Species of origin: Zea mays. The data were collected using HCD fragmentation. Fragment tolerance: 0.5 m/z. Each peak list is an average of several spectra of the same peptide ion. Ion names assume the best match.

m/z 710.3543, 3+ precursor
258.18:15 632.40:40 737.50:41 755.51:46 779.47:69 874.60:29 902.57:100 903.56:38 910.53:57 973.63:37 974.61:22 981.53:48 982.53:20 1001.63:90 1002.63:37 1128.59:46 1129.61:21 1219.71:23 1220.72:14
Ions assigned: y5 (632.40), y6 (779.47), y7 (910.53), y8 (981.53), y9 (1128.59), b7 (755.51), b8 (902.57), b9 (1001.63), b11 (1219.71), b7-H2O (737.50), a8 (874.60), b2 or y2-NH3 (258.18), b8 isotope (903.56), y8 isotope (982.53), b9 isotope (1002.63), y9 isotope (1129.61), b11 isotope (1220.72)
Peptide: RTGPLETFVFAMFNENQK [probable, 90%]
Chemical formula: C96H145N25O28S
Share of listed intensity explained: 93%
Cleavages seen: 7 of 17
Order not shown by the fragments: R1-T7, N14-K18